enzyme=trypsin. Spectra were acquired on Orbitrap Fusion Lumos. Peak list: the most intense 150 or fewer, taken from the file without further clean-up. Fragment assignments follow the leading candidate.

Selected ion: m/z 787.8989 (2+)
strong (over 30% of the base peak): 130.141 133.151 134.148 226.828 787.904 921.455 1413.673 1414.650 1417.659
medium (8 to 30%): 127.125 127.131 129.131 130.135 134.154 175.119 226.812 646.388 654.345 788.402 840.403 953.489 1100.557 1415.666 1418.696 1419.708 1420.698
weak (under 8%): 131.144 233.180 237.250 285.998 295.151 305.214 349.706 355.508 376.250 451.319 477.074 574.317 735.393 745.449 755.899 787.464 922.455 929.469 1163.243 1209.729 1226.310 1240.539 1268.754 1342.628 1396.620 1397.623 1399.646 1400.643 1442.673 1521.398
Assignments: y1 175.119; y5 735.393; y7 921.455; b1 376.250; b3 654.345; b5 840.403; b6 953.489; b7 1100.557; y2-17 295.151; parent^2+ 787.904; whole tag 305.214; reporter ion 127.125; reporter ion 127.131; reporter ion 129.131; reporter ion 130.135; reporter ion 130.141; reporter ion 131.144; reporter ion 133.151; reporter ion 134.148; reporter ion 134.154; parent^2+ isotope 788.402; y7 isotope 922.455
Interpretation: (tmtpro)-AYDGEIFYHR
Probability: 0.99
Next best: none
Modified residues: a TMTpro tag on the N-terminus; Calculated monoisotopic mass: 1573.7850 Da; Intensity explained: 55%; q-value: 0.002; Stretches of unproven order: Y2-D3, G4-E5, Y8-H9